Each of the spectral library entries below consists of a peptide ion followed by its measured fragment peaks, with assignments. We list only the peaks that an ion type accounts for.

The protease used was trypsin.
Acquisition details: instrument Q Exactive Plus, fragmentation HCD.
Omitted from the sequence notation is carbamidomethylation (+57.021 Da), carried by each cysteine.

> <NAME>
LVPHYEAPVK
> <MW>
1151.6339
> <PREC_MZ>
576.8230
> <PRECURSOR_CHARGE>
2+
129.102: 1.00 y1-H2O
130.086: 0.46 y1-NH3
136.075: 0.40 Y immonium
147.112: 0.53 y1
185.164: 0.43 a2
213.159: 0.10 b2
343.233: 0.19 y3
414.270: 0.14 y4
422.219: 0.07 y7^2
501.208: 0.05 internal HYEA
527.222: 0.05 internal PHYE
598.260: 0.16 internal PHYEA
706.374: 0.20 y6
843.432: 0.05 y7
940.480: 0.06 y8
Estimated confidence: confident